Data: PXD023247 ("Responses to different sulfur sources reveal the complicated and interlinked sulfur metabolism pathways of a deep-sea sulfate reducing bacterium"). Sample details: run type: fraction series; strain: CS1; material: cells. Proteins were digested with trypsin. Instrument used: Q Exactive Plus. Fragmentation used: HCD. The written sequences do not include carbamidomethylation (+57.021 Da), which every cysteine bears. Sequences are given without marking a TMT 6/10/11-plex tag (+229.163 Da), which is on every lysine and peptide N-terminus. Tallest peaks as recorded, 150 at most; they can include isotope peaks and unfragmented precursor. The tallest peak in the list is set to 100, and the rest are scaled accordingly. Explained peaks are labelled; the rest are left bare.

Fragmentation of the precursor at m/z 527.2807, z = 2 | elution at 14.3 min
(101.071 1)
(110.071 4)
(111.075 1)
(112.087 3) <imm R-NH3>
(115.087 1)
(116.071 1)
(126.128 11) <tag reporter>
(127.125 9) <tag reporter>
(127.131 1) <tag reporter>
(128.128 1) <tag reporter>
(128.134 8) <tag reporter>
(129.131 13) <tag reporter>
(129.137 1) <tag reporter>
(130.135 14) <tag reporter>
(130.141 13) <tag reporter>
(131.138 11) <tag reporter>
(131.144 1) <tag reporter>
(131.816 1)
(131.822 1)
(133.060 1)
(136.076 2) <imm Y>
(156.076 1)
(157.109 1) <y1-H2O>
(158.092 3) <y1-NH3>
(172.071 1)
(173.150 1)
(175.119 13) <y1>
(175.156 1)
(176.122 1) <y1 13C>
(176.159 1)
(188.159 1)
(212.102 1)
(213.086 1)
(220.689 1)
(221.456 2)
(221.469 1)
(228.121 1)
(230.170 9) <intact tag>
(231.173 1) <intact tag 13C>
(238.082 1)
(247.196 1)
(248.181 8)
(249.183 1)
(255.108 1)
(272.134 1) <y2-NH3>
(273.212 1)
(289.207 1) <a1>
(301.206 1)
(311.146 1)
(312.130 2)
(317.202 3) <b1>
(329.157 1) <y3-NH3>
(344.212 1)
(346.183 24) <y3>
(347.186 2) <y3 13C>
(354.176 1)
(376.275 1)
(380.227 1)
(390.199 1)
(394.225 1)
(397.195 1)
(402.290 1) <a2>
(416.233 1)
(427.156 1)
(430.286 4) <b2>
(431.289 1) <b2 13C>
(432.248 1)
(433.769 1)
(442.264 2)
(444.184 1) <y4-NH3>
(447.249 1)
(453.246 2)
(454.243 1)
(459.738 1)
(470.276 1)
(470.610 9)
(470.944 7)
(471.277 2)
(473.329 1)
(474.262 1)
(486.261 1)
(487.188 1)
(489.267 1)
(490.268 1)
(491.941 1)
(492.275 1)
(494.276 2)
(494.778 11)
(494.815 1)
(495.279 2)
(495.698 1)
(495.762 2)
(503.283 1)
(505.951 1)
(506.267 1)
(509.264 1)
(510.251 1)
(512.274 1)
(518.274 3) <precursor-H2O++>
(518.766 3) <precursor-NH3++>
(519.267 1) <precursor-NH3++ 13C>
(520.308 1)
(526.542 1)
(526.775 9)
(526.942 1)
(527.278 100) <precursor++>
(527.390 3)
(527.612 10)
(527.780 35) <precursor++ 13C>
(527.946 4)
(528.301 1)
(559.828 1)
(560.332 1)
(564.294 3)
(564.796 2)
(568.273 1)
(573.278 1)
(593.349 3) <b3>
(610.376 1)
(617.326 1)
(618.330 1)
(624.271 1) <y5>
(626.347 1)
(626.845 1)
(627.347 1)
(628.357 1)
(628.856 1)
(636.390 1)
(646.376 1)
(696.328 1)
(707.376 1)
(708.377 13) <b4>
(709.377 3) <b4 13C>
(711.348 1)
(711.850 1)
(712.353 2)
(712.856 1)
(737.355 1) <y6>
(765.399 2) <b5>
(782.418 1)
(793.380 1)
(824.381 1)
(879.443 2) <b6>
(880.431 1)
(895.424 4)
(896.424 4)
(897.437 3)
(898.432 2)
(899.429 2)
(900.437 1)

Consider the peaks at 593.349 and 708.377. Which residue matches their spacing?
Observed 115.028, residue mass 115.027, matched to aspartate (D).

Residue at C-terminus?
Residue: arginine (R).

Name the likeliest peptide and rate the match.
SLYDGNR
Confidence: 0.98
Alternatives: none

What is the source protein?
Sigma-54-dependent Fis family transcriptional regulator (DQK91_21600, A0A6P1Z9N8), residues 420 to 426 (other genes whose proteins hold it: 1).